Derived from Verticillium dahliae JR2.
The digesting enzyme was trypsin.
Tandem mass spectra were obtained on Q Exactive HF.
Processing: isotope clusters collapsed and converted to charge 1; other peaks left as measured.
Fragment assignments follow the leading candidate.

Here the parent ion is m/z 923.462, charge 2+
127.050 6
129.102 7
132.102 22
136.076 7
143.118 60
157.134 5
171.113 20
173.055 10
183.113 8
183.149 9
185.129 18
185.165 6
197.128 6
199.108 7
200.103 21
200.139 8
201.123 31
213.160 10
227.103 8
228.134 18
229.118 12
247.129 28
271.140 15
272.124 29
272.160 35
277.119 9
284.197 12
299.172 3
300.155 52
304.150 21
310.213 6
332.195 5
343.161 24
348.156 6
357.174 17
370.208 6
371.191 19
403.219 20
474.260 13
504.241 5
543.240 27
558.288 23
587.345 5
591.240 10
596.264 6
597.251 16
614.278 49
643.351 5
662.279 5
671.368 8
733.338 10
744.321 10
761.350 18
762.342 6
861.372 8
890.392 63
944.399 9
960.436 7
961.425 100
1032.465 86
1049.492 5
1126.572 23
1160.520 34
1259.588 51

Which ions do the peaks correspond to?
- 132.102: y1
- 143.118: a1
- 157.134: internal IA-CO
- 171.113: b1
- 173.055: internal GD
- 185.129: internal IA
- 185.165: internal VI-CO
- 200.103: internal AQ
- 200.139: internal QV-CO
- 213.160: internal VI
- 228.134: internal QV
- 229.118: y2-H2O
- 247.129: y2
- 271.140: internal AAQ
- 272.124: internal EAA
- 272.160: a2
- 277.119: internal FE
- 284.197: internal VIA
- 299.172: internal AQV
- 300.155: b2
- 304.150: y3
- 343.161: internal AVGD
- 348.156: internal AFE
- 370.208: internal AAQV
- 371.191: b3
- 403.219: y4
- 474.260: y5
- 543.240: b5
- 587.345: y6
- 596.264: b6-H2O
- 614.278: b6
- 761.350: b7
- 890.392: b8
- 961.425: b9
- 1032.465: b10
- 1160.520: b11
- 1259.588: b12

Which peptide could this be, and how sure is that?
- [Carbamidomethyl]-LEAGDAFEAAQVIAVGDL	90%

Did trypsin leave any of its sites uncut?
Missed cleavages: none.

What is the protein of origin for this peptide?
Glucose-6-phosphate 1-epimerase (BJF96_g875, A0A2J8CG82), residues 302 to 319.

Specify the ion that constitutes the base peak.
Identity of m/z 961.425: b9 - the first 9 residues (LEAGDAFEA), charge 1+.